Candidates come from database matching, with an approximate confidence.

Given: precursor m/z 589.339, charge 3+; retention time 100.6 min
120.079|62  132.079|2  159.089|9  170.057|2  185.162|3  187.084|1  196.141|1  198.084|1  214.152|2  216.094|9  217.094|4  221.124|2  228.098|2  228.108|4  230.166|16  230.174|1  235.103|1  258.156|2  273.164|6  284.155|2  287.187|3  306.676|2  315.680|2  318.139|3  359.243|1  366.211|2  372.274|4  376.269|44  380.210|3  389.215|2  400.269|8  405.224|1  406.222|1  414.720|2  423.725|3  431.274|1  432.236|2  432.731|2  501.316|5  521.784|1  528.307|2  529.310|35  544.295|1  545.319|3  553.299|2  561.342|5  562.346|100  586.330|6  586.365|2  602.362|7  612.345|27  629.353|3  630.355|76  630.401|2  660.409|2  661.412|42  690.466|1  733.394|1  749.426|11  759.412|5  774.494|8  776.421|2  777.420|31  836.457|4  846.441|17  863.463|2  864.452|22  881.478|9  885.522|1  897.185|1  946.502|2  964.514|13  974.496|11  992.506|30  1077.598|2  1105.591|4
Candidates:
1) (tmt)-GLETFSQLVWK(tmt)	0.99
PTMs: a TMT 6/10/11-plex tag on the N-terminus and a TMT 6/10/11-plex tag on K11; Molecular formula: C78[13C]8H134N16[15N]2O21; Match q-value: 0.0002; Protein match: Beta-hexosaminidase subunit alpha (Hexa, P29416); Position in protein: 138-148; Neutral mass: 1764.995 Da; Residues the ladder does not order: none
Peaks accounted for:
  376.269 y1
  562.346 y2
  661.412 y3
  774.494 y4
  287.187 b1
  400.269 b2
  529.310 b3
  630.355 b4
  777.420 b5
  864.452 b6
  992.506 b7
  1105.591 b8
  359.243 y1-NH3
  545.319 y2-NH3
  273.164 y2-NH3 2+
  885.522 y5-NH3
  612.345 b4-H2O
  759.412 b5-H2O
  846.441 b6-H2O
  974.496 b7-H2O
  372.274 a2
  501.316 a3
  602.362 a4
  749.426 a5
  836.457 a6
  964.514 a7
  1077.598 a8
  198.084 internal SQ-H2O
  216.094 internal SQ
  217.094 internal FS-H2O
  235.103 internal FS
  120.079 immonium F
  159.089 immonium W
  230.166 whole tag

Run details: Organism: Mus musculus. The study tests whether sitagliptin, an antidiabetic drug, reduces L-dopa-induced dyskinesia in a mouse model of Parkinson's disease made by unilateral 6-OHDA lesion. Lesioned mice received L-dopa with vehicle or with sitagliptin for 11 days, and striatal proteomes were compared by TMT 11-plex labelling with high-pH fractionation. Digest: trypsin. The peptide ions were fragmented by HCD; the mass spectrometer was Orbitrap Exploris 240.